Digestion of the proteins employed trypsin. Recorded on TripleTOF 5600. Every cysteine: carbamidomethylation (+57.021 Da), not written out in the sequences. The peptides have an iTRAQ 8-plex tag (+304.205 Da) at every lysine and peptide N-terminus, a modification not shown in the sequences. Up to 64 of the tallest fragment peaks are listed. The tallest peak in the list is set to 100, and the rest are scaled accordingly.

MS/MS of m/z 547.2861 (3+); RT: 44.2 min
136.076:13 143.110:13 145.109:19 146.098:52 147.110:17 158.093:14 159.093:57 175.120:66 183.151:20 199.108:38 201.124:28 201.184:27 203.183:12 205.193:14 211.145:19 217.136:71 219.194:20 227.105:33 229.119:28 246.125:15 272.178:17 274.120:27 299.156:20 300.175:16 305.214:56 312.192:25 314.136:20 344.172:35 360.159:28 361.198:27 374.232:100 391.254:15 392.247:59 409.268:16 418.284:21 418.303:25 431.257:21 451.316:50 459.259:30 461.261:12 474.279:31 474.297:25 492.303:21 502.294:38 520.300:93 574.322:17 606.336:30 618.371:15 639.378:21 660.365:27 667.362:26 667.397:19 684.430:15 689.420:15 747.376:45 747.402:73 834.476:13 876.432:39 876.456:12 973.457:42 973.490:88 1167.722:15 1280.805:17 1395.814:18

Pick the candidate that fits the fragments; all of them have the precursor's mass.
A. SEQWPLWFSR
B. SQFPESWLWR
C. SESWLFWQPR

Choose B, SQFPESWLWR.

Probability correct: 0.99
Peaks accounted for: y1-NH3 (158.09), Imm-W (159.09), y1 (175.12), intact tag (305.21), int. PES (314.14), y2-NH3 (344.17), y2 (361.20), b1 (392.25), y3 (474.28), a2 (492.30), b2-H2O (502.29), b2 (520.30), a3 (639.38), y4 (660.37), b3 (667.36), y5 (747.40), y6 (876.43), y7 (973.49)